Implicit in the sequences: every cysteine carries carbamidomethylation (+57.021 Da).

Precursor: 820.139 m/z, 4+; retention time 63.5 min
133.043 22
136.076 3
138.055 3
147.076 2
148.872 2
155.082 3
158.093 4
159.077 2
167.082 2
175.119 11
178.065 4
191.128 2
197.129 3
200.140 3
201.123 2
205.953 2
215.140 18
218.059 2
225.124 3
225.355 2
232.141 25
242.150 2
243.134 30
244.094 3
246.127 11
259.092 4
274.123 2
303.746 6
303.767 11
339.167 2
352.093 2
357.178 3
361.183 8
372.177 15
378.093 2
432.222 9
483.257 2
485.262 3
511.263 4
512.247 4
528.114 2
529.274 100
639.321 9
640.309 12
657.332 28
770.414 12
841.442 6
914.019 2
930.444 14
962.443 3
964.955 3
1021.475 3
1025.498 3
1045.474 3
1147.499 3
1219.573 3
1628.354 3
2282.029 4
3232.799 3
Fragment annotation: 175.119 = y(1), 232.141 = y(2), 361.183 = y(3), 432.222 = y(4), 529.274 = y(5), 657.332 = y(6), 770.414 = y(7), 930.444 = y(8), 1147.499 = y(10), 243.134 = b(2), 372.177 = b(3), 485.262 = b(4), 158.093 = y(1)-NH3, 511.263 = y(5)-H2O, 512.247 = y(5)-NH3, 639.321 = y(6)-H2O, 640.309 = y(6)-NH3, 225.124 = b(2)-H2O, 215.140 = a(2), 159.077 = int(TG), 201.123 = int(SL), 218.059 = int(GC), 242.150 = int(LQ), 244.094 = int(EN), 246.127 = int(CL-CO), 259.092 = int(EE), 274.123 = int(CL), 339.167 = int(LEN-H2O), 357.178 = int(LEN), 378.093 = int(GCC), 133.043 = immonium C(cam)
Best match: LEELENLVSSLREQCTTGAGCCLQPAEGR (strong)
Modifications: only the fixed ones | Elemental formula: C132H221N41O50S3 | Intensity explained: 81% | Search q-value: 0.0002 | Source protein: Tenascin (TNC, A0A3Q2HD92) | Precursor neutral mass: 3276.527 Da | Order not fixed by the main ion series: L1-E2, E5-A19, G20-C21

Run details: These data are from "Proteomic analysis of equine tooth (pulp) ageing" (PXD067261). Biological source: Equus caballus. Label-free proteomics of horse cheek tooth dental pulp to characterise protein changes with ageing and dental disease. Teeth came from mature adult, old healthy and diseased (apical infection) horses, with old healthy teeth as age-matched controls for disease. Conditions of this sample: material: dental pulp of cheek tooth; extract: guanidine hydrochloride extract. Cleavage enzyme: trypsin. Data acquired on Q Exactive HF.